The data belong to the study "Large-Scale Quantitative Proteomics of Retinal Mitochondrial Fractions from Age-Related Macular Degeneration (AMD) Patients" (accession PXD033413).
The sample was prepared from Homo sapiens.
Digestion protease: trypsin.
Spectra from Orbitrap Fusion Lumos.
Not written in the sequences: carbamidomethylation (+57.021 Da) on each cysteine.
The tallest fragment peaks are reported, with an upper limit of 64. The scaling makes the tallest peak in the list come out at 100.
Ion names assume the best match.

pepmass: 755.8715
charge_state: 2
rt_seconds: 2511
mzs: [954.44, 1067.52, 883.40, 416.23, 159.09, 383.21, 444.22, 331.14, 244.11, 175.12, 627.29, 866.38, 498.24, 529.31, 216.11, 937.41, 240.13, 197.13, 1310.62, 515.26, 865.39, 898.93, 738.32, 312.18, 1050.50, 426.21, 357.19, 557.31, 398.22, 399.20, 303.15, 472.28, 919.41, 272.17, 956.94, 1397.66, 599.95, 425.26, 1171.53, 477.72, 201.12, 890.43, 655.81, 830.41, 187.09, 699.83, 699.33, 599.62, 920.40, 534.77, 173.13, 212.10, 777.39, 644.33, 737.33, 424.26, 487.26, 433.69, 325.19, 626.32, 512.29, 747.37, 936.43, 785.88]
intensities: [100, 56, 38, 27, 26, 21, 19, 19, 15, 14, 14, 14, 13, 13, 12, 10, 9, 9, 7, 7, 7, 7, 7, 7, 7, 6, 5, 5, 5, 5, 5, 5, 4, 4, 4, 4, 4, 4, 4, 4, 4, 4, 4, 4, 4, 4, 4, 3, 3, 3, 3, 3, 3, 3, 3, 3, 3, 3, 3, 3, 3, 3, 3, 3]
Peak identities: 159.09: immonium W, 173.13: a2, 175.12: y1, 201.12: b2, 216.11: int(GW-28), 240.13: b3-18, 244.11: int(GW), 312.18: y2, 331.14: int(SGW), 357.19: int(GWL), 383.21: y3, 416.23: a4, 426.21: b4-18, 433.69: y7-17^2, 444.22: b4, 477.72: y8^2, 498.24: y4, 529.31: a5, 557.31: b5, 627.29: y5, 655.81: y11^2, 699.33: y12^2, 699.83: y12^2 13C, 737.33: y6-18, 738.32: y6-17, 865.39: y7-18, 866.38: y7-17, 883.40: y7, 936.43: y8-18, 937.41: y8-17, 954.44: y8, 1050.50: y9-17, 1067.52: y9, 1310.62: y11, 1397.66: y12
Sequence: LSGWLAQQEDAHR
Match confidence: high, 99%
Not ruled out: none
Modifications: none
Formula: C65H99N21O21
Mass error: -2.6 ppm
Bond coverage: 10 of 12
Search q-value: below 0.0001
Protein: Patatin-like phospholipase domain-containing protein 6 (PNPLA6, Q8IY17)
Residues the ladder does not order: G3-W4